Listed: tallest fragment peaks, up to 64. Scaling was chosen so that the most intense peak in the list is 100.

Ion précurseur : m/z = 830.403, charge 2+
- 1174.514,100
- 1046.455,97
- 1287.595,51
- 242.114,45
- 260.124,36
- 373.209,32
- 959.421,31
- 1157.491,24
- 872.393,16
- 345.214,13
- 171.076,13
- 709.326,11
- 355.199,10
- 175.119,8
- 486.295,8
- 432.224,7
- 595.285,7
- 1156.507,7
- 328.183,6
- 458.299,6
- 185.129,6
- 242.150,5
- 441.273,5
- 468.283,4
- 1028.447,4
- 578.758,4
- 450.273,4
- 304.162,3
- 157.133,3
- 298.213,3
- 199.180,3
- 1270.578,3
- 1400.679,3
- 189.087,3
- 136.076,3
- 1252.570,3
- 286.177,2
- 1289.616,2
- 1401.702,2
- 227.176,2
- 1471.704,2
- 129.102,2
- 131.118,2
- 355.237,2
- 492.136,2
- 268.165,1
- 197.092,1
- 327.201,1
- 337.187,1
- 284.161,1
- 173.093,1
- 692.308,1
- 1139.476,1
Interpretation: STALLQSSYNYQER, confident
Mods: none
Explained intensity: 94%
Bond coverage: 12 of 13
Protein: Thymidine kinase (tdk, A0AB37VJL7)
Location: 16-29
Fragment matches:
  175.119 y1
  304.162 y2
  432.224 y3
  595.285 y4
  709.326 y5
  872.393 y6
  959.421 y7
  1046.455 y8
  1174.514 y9
  1287.595 y10
  1400.679 y11
  189.087 b2
  260.124 b3
  373.209 b4
  486.295 b5
  692.308 y5-NH3
  1028.447 y8-H2O
  1156.507 y9-H2O
  1157.491 y9-NH3
  578.758 y9-H2O^2+
  1270.578 y10-NH3
  171.076 b2-H2O
  242.114 b3-H2O
  355.199 b4-H2O
  468.283 b5-H2O
  345.214 a4
  458.299 a5
  157.133 int. AL-CO
  173.093 int. TA
  185.129 int. AL
  199.180 int. LL-CO
  227.176 int. LL
  242.150 int. LQ
  268.165 int. TAL-H2O
  286.177 int. TAL
  298.213 int. ALL
  355.237 int. LLQ
  136.076 immonium Y

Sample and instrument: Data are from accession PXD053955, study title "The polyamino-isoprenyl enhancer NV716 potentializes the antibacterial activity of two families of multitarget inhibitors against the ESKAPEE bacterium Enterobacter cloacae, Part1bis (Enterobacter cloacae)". Taxon: Enterobacter cloacae. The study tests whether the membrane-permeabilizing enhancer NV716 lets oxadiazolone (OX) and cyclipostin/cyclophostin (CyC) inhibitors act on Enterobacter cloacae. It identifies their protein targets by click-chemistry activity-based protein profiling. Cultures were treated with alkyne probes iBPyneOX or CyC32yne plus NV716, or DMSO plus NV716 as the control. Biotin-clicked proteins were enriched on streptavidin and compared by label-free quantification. Sample details: strain: ATCC 23355; material: cell lysate; extract: streptavidin enrichment of click-labelled proteins. The peptides result from digestion with trypsin. Which instrument? Q Exactive Plus. Processing: isotope clusters collapsed and converted to charge 1; other peaks left as measured.